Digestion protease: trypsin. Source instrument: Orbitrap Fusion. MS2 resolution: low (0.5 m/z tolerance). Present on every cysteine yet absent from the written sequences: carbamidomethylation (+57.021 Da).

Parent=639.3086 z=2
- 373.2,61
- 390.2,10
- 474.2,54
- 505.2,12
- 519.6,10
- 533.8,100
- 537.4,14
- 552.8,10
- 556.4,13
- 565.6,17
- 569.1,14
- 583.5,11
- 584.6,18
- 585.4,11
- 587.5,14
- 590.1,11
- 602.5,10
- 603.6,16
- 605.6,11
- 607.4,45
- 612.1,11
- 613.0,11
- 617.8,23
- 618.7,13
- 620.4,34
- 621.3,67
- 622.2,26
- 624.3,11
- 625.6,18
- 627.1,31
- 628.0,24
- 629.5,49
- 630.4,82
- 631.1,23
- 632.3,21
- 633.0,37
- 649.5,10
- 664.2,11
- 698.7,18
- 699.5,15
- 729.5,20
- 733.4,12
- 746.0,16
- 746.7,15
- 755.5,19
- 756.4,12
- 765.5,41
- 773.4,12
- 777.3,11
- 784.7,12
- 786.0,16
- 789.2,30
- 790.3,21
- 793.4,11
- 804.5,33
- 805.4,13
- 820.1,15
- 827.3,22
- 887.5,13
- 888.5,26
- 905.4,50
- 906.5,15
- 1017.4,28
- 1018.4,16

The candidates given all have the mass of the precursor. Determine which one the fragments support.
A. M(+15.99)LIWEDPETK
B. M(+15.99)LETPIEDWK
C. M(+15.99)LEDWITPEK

C = M(+15.99)LEDWITPEK. Matching b and y ions: 4 for A, 4 for B and 11 for C.

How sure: confident
Fragment ions:
630.4	precursor-H2O(2+)
373.2	y3
474.2	y4
905.4	b7
1017.4	y8
888.5	y7
1018.4	y8 13C
906.5	b7 13C
587.5	y5
505.2	b4
773.4	y6
390.2	b3